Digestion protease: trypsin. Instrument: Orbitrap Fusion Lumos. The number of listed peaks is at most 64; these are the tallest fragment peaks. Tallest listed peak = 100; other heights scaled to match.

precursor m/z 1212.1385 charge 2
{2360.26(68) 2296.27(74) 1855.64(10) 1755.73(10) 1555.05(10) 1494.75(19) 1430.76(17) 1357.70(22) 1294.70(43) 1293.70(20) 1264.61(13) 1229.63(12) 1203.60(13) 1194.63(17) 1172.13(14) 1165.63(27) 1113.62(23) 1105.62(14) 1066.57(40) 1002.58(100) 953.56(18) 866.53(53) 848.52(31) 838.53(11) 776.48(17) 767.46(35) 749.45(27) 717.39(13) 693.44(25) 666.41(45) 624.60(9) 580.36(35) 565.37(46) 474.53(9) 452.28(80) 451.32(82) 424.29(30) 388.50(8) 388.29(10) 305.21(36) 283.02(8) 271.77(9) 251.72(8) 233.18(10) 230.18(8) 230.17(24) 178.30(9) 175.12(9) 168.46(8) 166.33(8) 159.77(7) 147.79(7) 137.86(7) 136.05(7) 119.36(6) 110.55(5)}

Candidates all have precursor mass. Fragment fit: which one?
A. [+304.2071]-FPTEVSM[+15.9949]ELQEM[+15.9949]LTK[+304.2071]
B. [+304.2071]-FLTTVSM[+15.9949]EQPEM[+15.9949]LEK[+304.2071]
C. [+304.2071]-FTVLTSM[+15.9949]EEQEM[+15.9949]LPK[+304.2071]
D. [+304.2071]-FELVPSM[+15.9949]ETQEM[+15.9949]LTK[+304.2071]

Choice B ([+304.2071]-FLTTVSM[+15.9949]EQPEM[+15.9949]LEK[+304.2071]).

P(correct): 99%
Annotated peaks:
305.21: whole tag
424.29: a1
451.32: y1
452.28: b1
565.37: b2
580.36: y2
666.41: b3
693.44: y3
749.45: b4-H2O
767.46: b4
776.48: y4-CH4SO
838.53: a5
848.52: b5-H2O
866.53: b5
953.56: b6
1002.58: y6-CH4SO
1066.57: y6
1165.63: b8-CH4SO
1194.63: y7
1229.63: b8
1293.70: b9-CH4SO
1357.70: b9